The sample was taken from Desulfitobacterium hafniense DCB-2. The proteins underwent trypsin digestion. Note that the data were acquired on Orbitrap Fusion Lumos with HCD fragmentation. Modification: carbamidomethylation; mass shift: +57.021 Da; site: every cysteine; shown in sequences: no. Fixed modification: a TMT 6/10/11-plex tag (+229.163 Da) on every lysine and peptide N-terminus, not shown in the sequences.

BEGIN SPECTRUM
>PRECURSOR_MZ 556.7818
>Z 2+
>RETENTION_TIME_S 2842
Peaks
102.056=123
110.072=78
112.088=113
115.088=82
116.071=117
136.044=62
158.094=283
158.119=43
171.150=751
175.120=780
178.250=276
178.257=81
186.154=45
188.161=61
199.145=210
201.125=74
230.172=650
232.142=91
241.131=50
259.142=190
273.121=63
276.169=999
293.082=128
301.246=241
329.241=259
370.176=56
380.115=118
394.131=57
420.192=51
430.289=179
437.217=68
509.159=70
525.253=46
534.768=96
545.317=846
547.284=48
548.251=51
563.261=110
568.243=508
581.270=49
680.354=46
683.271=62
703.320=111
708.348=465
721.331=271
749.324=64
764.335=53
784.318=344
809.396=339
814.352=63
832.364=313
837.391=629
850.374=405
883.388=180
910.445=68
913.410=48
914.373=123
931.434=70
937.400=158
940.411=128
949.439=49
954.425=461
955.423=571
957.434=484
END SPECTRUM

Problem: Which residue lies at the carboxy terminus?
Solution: It is arginine (R).

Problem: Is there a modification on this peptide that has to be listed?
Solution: Yes. Present: dioxidation on M4.

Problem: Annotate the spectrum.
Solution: [(276.17, "y2"), (545.32, "b3"), (175.12, "y1"), (230.17, "cleaved tag"), (837.39, "b5"), (568.24, "y4"), (708.35, "b4"), (784.32, "y6"), (809.40, "a5"), (158.09, "y1-NH3"), (329.24, "b1"), (301.25, "a1"), (259.14, "y2-NH3"), (430.29, "b2"), (293.08, "M[+31.9898]E internal"), (102.06, "imm. E"), (380.12, "TDM[+31.9898] internal"), (112.09, "imm. R-NH3"), (509.16, "TDM[+31.9898]E internal"), (683.27, "y5"), (394.13, "M[+31.9898]ET internal"), (680.35, "a4")]

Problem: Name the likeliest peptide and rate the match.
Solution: VTDM[+31.9898]ETR
Estimated probability: 90%

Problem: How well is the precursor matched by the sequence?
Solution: Calculation gives m/z 556.7764, hence an error of +9.7 ppm.

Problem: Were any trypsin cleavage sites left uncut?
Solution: Missed sites: 0.

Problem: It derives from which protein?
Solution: ATP-dependent 6-phosphofructokinase (pfkA, B8FUE2), residues 285 to 291.

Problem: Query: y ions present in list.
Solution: y1, y2, y4, y5 and y6.